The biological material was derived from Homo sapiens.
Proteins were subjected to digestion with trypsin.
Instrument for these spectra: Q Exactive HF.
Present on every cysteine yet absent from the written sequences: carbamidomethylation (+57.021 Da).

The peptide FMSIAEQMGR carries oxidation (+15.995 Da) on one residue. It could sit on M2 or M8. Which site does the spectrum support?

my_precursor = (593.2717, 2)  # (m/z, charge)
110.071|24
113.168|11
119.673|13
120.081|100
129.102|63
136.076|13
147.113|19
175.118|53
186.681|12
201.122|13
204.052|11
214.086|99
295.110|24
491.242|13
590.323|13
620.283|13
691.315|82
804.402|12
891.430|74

The observation of b2 at 295.110, y6 at 691.315 and y8 at 891.430 is consistent with M2 and inconsistent with M8. The modified residue is M2: FM(+15.99)SIAEQMGR.

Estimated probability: 0.99
Peak identities: 120.081 -> imm(F); 691.315 -> y6; 891.430 -> y8; 175.118 -> y1; 295.110 -> b2; 620.283 -> y5; 491.242 -> y4; 201.122 -> SI internal; 804.402 -> y7